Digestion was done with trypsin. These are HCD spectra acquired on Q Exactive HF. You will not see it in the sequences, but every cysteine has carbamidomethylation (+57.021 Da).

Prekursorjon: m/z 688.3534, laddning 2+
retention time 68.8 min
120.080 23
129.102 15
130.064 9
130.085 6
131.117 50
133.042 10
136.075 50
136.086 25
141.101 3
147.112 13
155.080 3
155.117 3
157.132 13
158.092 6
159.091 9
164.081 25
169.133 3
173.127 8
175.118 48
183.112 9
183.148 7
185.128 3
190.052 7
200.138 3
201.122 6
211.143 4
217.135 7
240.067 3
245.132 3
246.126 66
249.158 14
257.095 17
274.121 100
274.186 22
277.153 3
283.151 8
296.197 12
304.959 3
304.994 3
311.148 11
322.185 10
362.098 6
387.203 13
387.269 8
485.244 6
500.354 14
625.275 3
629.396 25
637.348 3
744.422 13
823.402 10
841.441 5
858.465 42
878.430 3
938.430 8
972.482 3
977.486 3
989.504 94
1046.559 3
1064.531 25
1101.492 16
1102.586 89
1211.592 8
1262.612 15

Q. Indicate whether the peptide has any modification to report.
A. No, none to report.

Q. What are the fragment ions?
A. 175.118 y1 +R, 274.186 y2 +V, 387.269 y3 +I, 500.354 y4 +L, 629.396 y5 +E, 744.422 y6 +D, 858.465 y7 +N, 989.504 y8 +M, 1102.586 y9 +I, 1262.612 y10 +C, 274.121 b2 +IC, 387.203 b3 +I, 158.092 y1-NH3, 841.441 y7-NH3, 972.482 y8-NH3, 246.126 a2, 217.135 int. IM-CO, 245.132 int. IM, 133.042 imm. C(cam)

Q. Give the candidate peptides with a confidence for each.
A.
#1 ICIMNDELIVR 99%

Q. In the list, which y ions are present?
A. y1, y2, y3, y4, y5, y6, y7, y8, y9 and y10.